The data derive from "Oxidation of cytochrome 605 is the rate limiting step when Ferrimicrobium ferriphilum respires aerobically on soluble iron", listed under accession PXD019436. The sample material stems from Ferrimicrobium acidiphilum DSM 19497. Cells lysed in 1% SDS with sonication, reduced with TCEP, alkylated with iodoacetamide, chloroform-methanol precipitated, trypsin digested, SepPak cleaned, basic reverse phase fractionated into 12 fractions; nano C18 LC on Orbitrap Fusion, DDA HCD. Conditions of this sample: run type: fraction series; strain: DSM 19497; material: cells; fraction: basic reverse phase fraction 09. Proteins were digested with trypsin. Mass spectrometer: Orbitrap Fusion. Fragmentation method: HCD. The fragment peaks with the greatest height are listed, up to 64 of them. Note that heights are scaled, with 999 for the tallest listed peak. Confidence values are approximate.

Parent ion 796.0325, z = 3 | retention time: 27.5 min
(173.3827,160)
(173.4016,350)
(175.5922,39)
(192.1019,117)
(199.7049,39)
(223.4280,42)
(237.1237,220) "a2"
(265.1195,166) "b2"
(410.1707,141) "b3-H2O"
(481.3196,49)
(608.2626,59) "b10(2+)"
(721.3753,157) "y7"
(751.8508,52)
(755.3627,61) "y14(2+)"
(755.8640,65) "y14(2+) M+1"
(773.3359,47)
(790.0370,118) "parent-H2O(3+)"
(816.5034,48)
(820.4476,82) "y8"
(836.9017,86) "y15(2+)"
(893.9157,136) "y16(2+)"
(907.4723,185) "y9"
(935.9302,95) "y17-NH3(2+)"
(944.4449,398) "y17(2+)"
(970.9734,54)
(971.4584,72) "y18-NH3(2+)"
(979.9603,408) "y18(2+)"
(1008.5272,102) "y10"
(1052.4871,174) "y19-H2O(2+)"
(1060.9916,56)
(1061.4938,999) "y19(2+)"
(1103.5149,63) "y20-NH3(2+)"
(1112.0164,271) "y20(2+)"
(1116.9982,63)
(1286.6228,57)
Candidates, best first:
1) YTYATNYSHNYTSVSEGLTSK, confident, 99%
Explained intensity: 78% | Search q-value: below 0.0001 | Source protein: Leucine-specific-binding protein (livK, A0A0D8FQH3) | Residues: 295-315 | Observed mass: 2385.076 Da | Cleavage: one end was not made by the enzyme | Order not fixed by the main ion series: S8-N10, S15-K21